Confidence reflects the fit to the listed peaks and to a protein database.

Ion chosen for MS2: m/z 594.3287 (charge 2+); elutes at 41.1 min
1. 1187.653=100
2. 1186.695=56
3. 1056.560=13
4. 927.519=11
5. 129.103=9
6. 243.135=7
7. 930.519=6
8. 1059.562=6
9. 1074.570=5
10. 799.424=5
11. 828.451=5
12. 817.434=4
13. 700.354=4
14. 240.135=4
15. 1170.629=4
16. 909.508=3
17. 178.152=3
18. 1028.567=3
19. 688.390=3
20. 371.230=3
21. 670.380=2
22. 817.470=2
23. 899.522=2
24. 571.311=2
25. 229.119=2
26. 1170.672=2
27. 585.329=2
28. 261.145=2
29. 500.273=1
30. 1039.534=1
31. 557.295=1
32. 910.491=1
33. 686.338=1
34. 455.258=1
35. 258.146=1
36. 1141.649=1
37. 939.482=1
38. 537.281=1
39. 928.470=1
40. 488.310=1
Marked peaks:
261.15  y2
488.31  y4
688.39  y6
817.43  y7
930.52  y8
1059.56  y9
258.15  b2
371.23  b3
500.27  b4
571.31  b5
700.35  b6
828.45  b7
927.52  b8
1056.56  b9
243.14  y2-H2O
670.38  y6-H2O
799.42  y7-H2O
240.14  b2-H2O
909.51  b8-H2O
910.49  b8-NH3
455.26  b8-H2O++
1039.53  b9-NH3
899.52  a8
1028.57  a9
585.33  p-H2O++
1187.65  p
Sequence: KEIEAEKVEL (near certain, 99%)
Chemical formula: C52H90N12O19 | Theoretical neutral mass: 1186.6445 Da | Precursor mass error: -1.4 ppm | From protein: Golgin subfamily B member 1 (GOLGB1, Q14789) | Organism: Homo sapiens | Measured neutral mass: 1186.643 Da

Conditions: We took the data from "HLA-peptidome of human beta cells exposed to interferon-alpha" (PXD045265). The sample comes from Homo sapiens. Recorded for this sample: strain: ECN90 beta-cell line; material: pancreatic beta cells; treatment: interferon-alpha; fraction: odd HPLC fractions pool. Measurement was carried out with no protease digestion. The instrument in this experiment was Q Exactive HF.